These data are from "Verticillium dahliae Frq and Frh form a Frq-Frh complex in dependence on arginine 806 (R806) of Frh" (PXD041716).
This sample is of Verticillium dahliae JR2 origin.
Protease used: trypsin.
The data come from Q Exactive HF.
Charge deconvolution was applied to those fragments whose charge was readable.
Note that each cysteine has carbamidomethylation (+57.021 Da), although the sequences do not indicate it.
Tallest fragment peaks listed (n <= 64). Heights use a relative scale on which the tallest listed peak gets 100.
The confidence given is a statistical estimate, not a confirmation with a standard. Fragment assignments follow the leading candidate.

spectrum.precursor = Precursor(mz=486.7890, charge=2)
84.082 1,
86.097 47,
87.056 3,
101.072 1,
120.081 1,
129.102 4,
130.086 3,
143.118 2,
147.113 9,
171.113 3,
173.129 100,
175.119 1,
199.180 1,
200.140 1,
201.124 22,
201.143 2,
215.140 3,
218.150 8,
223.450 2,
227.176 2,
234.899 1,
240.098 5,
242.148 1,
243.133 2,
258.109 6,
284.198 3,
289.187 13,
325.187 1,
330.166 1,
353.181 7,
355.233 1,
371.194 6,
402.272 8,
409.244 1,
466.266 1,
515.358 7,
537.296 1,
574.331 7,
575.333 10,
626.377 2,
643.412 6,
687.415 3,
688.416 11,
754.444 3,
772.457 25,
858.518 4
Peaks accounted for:
- 147.113: y1 +K
- 218.150: y2 +A
- 289.187: y3 +A
- 402.272: y4 +L
- 515.358: y5 +L
- 643.412: y6 +Q
- 772.457: y7 +E
- 201.124: b2 +SL
- 330.166: b3 +E
- 129.102: y1-H2O
- 130.086: y1-NH3
- 200.140: y2-H2O
- 754.444: y7-H2O
- 173.129: a2
- 199.180: internal-LL-CO
- 215.140: internal-LE-CO
- 227.176: internal-LL
- 240.098: internal-EQ-H2O
- 242.148: internal-QL
- 243.133: internal-LE
- 258.109: internal-EQ
- 353.181: internal-LEQ-H2O
- 355.233: internal-QLL
- 371.194: internal-LEQ
- 84.082: imm. K-NH3
- 86.097: imm. L/I
- 101.072: imm. Q
Putative peptide: SLEQLLAAK
P(correct): 0.99
Other possibilities: none
PTMs: none | Elemental formula: C43H77N11O14 | Error: -1.7 ppm | Intensity explained: 83% | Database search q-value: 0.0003 | Residues whose order the peaks leave open: S1-L2